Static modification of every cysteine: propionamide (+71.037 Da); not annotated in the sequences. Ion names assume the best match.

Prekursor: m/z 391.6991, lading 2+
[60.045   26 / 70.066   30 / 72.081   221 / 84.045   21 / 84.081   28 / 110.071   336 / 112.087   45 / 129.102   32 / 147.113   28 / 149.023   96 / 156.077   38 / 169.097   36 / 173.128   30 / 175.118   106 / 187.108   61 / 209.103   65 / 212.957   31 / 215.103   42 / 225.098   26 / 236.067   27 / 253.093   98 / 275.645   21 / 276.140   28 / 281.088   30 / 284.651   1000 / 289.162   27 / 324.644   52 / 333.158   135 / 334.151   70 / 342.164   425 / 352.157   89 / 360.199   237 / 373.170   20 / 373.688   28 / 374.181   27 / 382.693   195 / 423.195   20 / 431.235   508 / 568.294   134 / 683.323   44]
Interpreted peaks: y1 +R (175.118), y3 +QG (360.199), y4 +A (431.235), b3 +HVD (352.157), b4 +A (423.195), b3-H2O (334.151), parent-H2O++ (382.693), Imm-V (72.081), Imm-Q-NH3 (84.045), Imm-H (110.071), Imm-R-NH3 (112.087)
Peptide candidates:
* HVDAQGR: tentative, 60%
* VHDAQGR: doubtful, 5%
Two adjacent residues could be the other way round.

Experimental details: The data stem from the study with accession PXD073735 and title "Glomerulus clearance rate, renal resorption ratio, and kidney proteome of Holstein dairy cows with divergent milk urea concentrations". Species: Bos taurus. Conditions of this sample: strain: German Holstein; material: kidney cortex and medulla; medium: total mixed ration, 15% crude protein. The peptides come from proteins digested with trypsin. Acquisition instrument: Q Exactive HF.